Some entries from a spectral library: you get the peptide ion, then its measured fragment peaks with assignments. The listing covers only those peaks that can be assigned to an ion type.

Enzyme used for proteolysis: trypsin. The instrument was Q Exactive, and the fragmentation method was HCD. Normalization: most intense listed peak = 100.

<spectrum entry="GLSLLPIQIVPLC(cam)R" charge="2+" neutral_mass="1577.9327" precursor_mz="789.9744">
<mz>143.117 171.112 173.128 175.118 183.148 201.122 211.143 240.133 258.143 339.200 343.232 353.216 371.227 452.285 456.316 466.300 484.312 545.283 548.319 551.356 604.862 644.346 757.434 885.494 998.576 1095.627 1208.719</mz>
<h>3 6 3 5 5 5 4 8 11 5 5 31 18 4 13 5 7 21 14 3 4 7 6 10 2 100 5</h>
<label>"a2" "b2" "int LS-CO" "y1" "int LP-CO" "int LS" "int LP" "b3-H2O" "b3" "int PIQ" "a4" "b4-H2O" "b4" "int LPIQ" "a5" "b5-H2O" "b5" "y4" "y9²⁺" "int PIQIV" "y10²⁺" "y5" "y6" "y7" "y8" "y9" "y10"</label>
</spectrum>
Confidence: 99%

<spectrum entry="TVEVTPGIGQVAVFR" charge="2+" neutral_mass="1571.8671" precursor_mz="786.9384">
<mz>120.080 155.081 173.128 175.119 183.112 201.122 229.116 312.154 322.185 325.185 330.164 401.237 411.222 421.253 429.233 492.290 502.283 512.269 522.301 530.279 572.825 591.358 776.438 889.526 946.547 1043.594 1144.640 1243.708 1372.754</mz>
<h>4 2 22 5 3 31 7 10 4 2 36 3 3 2 11 3 2 7 28 9 11 2 15 3 6 100 30 9 8</h>
<label>"imm. F" "int PG" "a2" "y1" "b2-H2O" "b2" "int VE" "b3-H2O" "y2" "int PGIG" "b3" "a4" "b4-H2O" "y3" "b4" "y4" "a5" "b5-H2O" "y10²⁺" "b5" "y11²⁺" "y5" "y7" "y8" "y9" "y10" "y11" "y12" "y13"</label>
</spectrum>
Confidence: 99%

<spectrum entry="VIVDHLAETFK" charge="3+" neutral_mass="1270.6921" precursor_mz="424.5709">
<mz>110.071 120.080 129.102 130.086 147.112 185.164 187.107 213.159 215.101 251.149 253.092 294.180 352.160 366.175 395.226 414.220 437.212 465.245 471.735 472.231 480.741 506.262 521.271 524.268 530.275 577.807 586.813 595.306 708.386 845.448 960.472</mz>
<h>25 30 22 14 23 100 5 22 2 5 9 14 22 2 10 5 9 9 5 3 31 5 18 3 62 2 21 29 28 10 16</h>
<label>"imm. H" "imm. F" "y1-H2O" "y1-NH3" "y1" "a2" "int VD-CO" "b2" "int VD" "int HL" "int DH" "y2" "int VDH" "int DHL" "y3" "y7-H2O²⁺" "int DHLA" "int IVDH" "y8-H2O²⁺" "y8-NH3²⁺" "y8²⁺" "y4-H2O" "y9-H2O²⁺" "y4" "y9²⁺" "y10-H2O²⁺" "y10²⁺" "y5" "y6" "y7" "y8"</label>
</spectrum>
Confidence: 99%

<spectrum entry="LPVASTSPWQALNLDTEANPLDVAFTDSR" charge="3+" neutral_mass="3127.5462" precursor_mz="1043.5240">
<mz>228.133 231.096 262.150 268.164 299.170 310.211 326.169 343.160 377.175 381.248 412.195 425.238 440.212 456.241 468.280 478.223 551.317 560.783 569.328 617.808 625.291 638.348 656.359 696.327 795.395 910.422 939.483 1023.506 1049.536 1067.547 1102.553 1120.558 1138.584 1217.579 1234.602 1251.667 1305.638 1365.708 1434.682 1478.792 1535.729 1593.819 1633.733 1650.757 1763.837 1877.888 1991.970 2009.004</mz>
<h>7 4 27 4 4 5 14 3 8 5 4 4 4 4 4 18 3 16 4 3 28 9 14 44 23 25 14 9 3 17 6 100 25 3 43 21 30 13 10 8 9 7 4 14 4 6 3 6</h>
<label>"int LN" "int TE" "y2" "int PVA" "int ALN" "b3" "int PLD" "int NLD" "y3" "b4" "int PWQ" "int PLDV" "int NPLD" "int LNLD" "b5" "y4" "b6-H2O" "y10²⁺" "b6" "y11²⁺" "y5" "b7-H2O" "b7" "y6" "y7" "y8" "b9" "y9" "b10-H2O" "b10" "y10-H2O" "y10" "b11" "y11-NH3" "y11" "b12" "y12" "b13" "y13" "b14" "y14" "b15" "y15-NH3" "y15" "y16" "y17" "b19-NH3" "b19"</label>
</spectrum>
Confidence: 95%